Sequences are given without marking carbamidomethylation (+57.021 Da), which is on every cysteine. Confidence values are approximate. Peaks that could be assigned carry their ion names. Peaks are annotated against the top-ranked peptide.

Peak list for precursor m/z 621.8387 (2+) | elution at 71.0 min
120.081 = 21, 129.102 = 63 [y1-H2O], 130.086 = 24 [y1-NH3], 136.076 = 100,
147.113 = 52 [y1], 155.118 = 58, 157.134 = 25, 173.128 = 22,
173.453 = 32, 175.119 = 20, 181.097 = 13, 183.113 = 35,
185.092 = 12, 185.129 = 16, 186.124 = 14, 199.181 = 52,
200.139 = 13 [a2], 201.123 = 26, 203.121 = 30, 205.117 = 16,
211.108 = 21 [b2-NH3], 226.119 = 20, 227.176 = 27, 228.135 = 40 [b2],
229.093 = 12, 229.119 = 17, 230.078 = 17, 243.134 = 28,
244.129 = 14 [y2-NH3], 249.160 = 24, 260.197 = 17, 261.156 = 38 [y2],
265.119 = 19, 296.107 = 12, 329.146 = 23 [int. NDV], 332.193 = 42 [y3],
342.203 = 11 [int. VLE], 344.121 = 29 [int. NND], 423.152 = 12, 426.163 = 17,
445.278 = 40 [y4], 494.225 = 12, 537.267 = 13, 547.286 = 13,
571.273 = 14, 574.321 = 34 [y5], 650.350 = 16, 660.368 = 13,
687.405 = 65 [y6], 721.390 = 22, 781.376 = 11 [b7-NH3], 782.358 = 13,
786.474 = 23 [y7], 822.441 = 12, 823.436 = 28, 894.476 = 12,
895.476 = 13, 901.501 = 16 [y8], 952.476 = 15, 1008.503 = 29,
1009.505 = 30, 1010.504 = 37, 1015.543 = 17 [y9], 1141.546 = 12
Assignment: INNDVLEIANK (confidence 0.99)
Formula: C53H91N15O19
Backbone bonds with an ion: 9 of 10
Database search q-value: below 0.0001
Source protein: DNA repair protein RecN (recN, D5RDZ1)
Location: 543-553
Taxon: Fusobacterium nucleatum
Measured neutral mass: 1241.663 Da

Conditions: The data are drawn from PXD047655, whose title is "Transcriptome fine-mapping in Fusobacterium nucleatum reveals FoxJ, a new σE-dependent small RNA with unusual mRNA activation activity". The sample was taken from Fusobacterium nucleatum subsp. nucleatum ATCC 23726. Conditions of this sample: strain: ATCC 23726; material: cells; genome: NZ_CP028109.1. Protein cleavage by trypsin. Instrument: Orbitrap Fusion; fragmentation: HCD.